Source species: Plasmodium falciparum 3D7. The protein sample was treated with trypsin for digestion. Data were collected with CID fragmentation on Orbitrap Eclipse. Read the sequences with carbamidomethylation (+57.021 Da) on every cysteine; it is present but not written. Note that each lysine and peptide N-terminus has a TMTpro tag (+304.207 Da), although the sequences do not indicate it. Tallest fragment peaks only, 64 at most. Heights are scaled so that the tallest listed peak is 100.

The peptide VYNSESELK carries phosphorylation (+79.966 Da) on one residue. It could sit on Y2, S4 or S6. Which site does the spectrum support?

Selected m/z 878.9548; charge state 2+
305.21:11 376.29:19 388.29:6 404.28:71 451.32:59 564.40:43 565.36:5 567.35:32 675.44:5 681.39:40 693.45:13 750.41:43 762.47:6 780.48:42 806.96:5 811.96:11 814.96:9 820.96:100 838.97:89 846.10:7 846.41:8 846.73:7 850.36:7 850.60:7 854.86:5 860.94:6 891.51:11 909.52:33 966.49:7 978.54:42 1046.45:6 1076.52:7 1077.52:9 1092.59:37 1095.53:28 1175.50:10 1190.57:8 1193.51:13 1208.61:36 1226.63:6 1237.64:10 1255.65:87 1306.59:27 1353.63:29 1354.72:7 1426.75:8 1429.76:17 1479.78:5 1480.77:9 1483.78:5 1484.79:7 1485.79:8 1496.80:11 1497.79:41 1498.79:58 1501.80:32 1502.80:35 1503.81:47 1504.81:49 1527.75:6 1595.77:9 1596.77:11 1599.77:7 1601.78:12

The evidence from b2 at 567.35, b3 at 681.39 and y7 at 1190.57 fits S4 and not Y2. When tested against y4 at 780.48 and y5 at 909.52, the placement at S4 holds and the placement at S6 does not. The site is S4, that is, VYNS(+79.97)ESELK.

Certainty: secure
Peak identities:
y1 +K 451.32
y2 +L 564.40
y3 +E 693.45
y4 +S 780.48
y5 +E 909.52
y6 +S(+79.97) 1076.52
y7 +N 1190.57
y8 +Y 1353.63
b1 +V 404.28
b2 +Y 567.35
b3 +N 681.39
b7 1193.51
b8 +L 1306.59
y3-18 675.44
y4-18 762.47
y5-18 891.51
y6-98 978.54
y7-98 1092.59
y8-98 1255.65
b4-98 750.41
b6-98 966.49
b6-18 1046.45
b7-98 1095.53
b7-18 1175.50
b8-98 1208.61
a1 376.29
whole tag 305.21
y6 iso1 1077.52